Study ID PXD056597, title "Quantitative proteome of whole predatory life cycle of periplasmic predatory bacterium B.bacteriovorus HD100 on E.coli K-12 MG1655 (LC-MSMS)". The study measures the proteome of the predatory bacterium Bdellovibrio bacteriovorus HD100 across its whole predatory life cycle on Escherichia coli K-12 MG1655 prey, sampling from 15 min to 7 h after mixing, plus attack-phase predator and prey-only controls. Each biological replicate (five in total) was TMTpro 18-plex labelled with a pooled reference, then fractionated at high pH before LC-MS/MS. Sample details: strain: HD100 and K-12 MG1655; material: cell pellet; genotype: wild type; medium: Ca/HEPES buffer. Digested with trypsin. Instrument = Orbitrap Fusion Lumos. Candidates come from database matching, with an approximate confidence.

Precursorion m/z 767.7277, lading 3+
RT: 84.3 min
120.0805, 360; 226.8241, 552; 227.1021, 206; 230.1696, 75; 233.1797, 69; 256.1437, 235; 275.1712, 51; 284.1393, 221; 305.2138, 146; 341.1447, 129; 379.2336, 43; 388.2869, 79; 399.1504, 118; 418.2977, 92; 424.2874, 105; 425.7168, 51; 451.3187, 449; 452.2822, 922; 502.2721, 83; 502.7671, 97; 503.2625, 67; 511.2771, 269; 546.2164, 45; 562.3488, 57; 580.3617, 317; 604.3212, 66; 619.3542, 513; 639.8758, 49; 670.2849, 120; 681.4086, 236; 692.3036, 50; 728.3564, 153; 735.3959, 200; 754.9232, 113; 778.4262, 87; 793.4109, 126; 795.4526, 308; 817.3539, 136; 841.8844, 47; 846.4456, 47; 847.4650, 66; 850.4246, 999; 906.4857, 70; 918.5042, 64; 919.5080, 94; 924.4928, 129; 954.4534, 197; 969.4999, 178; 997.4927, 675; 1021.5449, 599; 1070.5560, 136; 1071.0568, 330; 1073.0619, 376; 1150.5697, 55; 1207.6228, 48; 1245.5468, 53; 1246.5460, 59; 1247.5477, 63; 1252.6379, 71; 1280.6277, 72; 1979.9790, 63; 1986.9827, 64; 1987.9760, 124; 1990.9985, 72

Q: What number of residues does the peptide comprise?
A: It has 14 residues.

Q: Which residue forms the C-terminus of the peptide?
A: Lysine, symbol K.

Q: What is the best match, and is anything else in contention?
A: [+304.2071]-FPADDFPWPENTEK[+304.2071]
Confidence: secure

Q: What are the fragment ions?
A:
Imm-F 120.0805
PE internal 227.1021
PW-CO internal 256.1437
PW internal 284.1393
cleaved tag 305.2138
PEN internal 341.1447
PADD internal 399.1504
a(1) 424.2874
y(1) 451.3187
b(1) 452.2822
y(6)-H2O 2+ 502.2721
y(6)-NH3 2+ 502.7671
y(6) 2+ 511.2771
PADDF internal 546.2164
y(2)-H2O 562.3488
y(2) 580.3617
y(7) 2+ 604.3212
y(3) 681.4086
b(4) 735.3959
y(4)-NH3 778.4262
y(4) 795.4526
b(5) 850.4246
y(5)-H2O 906.4857
y(5) 924.4928
a(6) 969.4999
b(6) 997.4927
y(6) 1021.5449
y(7) 1207.6228
b(8) 1280.6277

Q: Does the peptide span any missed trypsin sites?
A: There are none.